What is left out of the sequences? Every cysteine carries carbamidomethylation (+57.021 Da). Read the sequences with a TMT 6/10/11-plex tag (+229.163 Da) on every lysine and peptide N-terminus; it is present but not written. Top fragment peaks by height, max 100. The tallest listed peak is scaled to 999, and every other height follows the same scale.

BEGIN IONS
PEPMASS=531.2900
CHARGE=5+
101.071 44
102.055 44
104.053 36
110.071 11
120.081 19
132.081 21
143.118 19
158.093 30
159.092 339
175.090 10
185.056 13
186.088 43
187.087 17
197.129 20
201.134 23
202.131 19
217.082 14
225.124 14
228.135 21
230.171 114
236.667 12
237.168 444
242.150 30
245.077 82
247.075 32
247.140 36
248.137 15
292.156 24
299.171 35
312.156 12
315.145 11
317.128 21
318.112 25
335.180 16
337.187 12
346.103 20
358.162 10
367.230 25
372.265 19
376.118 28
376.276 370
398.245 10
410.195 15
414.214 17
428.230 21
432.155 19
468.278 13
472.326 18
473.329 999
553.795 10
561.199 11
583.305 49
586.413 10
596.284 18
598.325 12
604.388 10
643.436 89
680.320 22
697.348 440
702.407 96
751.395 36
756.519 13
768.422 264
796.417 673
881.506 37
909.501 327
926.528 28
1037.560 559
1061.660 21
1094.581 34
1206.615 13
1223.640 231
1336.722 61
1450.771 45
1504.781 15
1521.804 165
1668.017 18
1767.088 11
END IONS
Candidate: HTDNVIQWLNAMDEIGLPK (0.99)
Modified residues: only the fixed ones | Calculated mass: 2651.4147 Da | Error: -0.4 ppm | Backbone bonds with an ion: 16 of 18 | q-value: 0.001 | Residues whose order the peaks leave open: M12-E14
Interpreted peaks: 376.276: y1+, 473.329: y2+, 237.168: y2++, 586.413: y3+, 643.436: y4+, 756.519: y5+, 367.230: b1+, 468.278: b2+, 583.305: b3+, 292.156: b3++, 697.348: b4+, 796.417: b5+, 909.501: b6+, 1037.560: b7+, 1223.640: b8+, 1336.722: b9+, 1450.771: b10+, 1521.804: b11+, 680.320: b4-NH3+, 1206.615: b8-NH3+, 1504.781: b11-NH3+, 768.422: a5+, 881.506: a6+, 158.093: int(NA-CO), 186.088: int(NA), 217.082: int(TD), 228.135: int(LN), 242.150: int(IQ), 245.077: int(DE), 247.075: int(MD), 299.171: int(LNA), 315.145: int(QW), 317.128: int(NAM), 318.112: int(AMD), 358.162: int(DEI), 376.118: int(MDE), 414.214: int(WLN), 428.230: int(IQW), 432.155: int(NAMD), 101.071: imm Q, 102.055: imm E, 104.053: imm M, 110.071: imm H, 159.092: imm W, 230.171: intact tag

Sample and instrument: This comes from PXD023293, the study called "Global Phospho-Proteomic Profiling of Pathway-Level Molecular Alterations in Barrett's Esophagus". The analysed material came from Homo sapiens. Sample details: material: esophageal biopsy; multiplexed: Barrett's esophagus, paired adjacent normal and non-Barrett's control biopsies. Digestion protease: trypsin. MS/MS acquired on Q Exactive HF-X. These are deconvoluted peaks, so an ion of higher charge, the precursor included, can appear at its 1+ m/z.